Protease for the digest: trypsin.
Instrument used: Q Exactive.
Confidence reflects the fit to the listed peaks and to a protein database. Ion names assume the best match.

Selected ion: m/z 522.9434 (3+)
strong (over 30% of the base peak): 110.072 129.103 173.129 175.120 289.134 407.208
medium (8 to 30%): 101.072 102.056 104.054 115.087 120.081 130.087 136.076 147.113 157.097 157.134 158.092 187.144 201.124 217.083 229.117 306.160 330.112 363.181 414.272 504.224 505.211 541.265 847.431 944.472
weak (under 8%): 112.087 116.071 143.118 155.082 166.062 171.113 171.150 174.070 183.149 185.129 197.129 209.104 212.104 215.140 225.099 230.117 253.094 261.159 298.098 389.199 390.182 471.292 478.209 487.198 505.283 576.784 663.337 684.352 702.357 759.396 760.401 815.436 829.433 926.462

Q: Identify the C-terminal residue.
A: K, lysine.

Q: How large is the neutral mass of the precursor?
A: Taking the proton mass 1.00728 off the m/z and then multiplying by 3 gives 1565.808 Da.

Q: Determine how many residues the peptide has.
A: The peptide is 15 residues long.

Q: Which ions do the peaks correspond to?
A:
147.113  y1 +K
414.272  y4 +PGL
829.433  y8
944.472  y9 +D
541.265  y10²⁺ +H
576.784  y11²⁺ +A
201.124  b2 +SL
129.103  y1-H2O
130.087  y1-NH3
926.462  y9-H2O
389.199  b8-H2O²⁺
173.129  a2
101.072  imm. Q
102.056  imm. E
110.072  imm. H

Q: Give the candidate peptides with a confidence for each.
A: SLTIAHDGTQEPGLK [confident]

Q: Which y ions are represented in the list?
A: y1, y4, y8, y9, y10 and y11.

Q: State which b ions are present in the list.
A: b2.

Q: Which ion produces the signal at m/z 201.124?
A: m/z 201.124 is b2: the first 2 residues (SL), charge 1+.